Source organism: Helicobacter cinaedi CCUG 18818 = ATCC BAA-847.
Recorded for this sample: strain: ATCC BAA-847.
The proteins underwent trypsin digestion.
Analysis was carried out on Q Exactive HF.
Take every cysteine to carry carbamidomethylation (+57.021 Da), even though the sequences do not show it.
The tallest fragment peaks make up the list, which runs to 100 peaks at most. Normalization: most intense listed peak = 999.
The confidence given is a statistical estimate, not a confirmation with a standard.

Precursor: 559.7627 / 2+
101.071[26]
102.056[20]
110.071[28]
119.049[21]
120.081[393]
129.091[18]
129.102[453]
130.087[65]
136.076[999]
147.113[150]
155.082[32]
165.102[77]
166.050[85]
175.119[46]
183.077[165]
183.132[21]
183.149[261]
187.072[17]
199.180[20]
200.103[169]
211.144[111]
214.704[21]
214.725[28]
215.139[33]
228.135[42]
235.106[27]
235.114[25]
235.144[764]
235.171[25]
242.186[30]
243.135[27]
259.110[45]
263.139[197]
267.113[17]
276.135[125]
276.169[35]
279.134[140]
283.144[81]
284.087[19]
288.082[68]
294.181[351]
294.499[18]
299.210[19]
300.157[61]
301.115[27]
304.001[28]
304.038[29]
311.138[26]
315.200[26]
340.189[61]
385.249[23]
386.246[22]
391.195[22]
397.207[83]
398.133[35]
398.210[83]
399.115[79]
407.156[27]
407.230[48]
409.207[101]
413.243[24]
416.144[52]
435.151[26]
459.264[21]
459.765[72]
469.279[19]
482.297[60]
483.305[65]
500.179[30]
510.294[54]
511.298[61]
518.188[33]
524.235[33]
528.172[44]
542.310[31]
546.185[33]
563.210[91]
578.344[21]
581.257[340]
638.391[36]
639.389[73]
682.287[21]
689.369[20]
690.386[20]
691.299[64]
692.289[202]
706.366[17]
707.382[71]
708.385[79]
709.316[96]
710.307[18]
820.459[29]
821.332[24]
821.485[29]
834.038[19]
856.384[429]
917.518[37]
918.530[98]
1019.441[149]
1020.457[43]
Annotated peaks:
- y1, 147.11
- y2, 294.18
- y3, 409.21
- y4, 524.24
- y5, 581.26
- y6, 709.32
- y7, 856.38
- y8, 1019.44
- b2, 263.14
- y1-H2O, 129.10
- y1-NH3, 130.09
- y2-H2O, 276.17
- y3-H2O, 391.20
- y6-H2O, 691.30
- y6-NH3, 692.29
- a2, 235.14
- internal FQ, 276.14
- internal YF-CO, 283.14
- internal GDD, 288.08
- internal QGD, 301.12
- internal YF, 311.14
- internal QGDD, 416.14
- internal GDDF, 435.15
- imm Q, 101.07
- imm F, 120.08
- imm Y, 136.08
Putative IDs:
  VYFQGDDFK - 0.99
PTMs: none
Elemental formula: C53H71N11O16
Calculated monoisotopic mass: 1117.5080 Da
Precursor mass error: +2.5 ppm
Intensity explained: 60%
Cleavages seen: 8 of 8
From protein: Flagellar hook-associated protein 1 (flgK, A0AAI8MKI0)
Residues: 276-284
Observed mass: 1117.511 Da
Residues the ladder does not order: none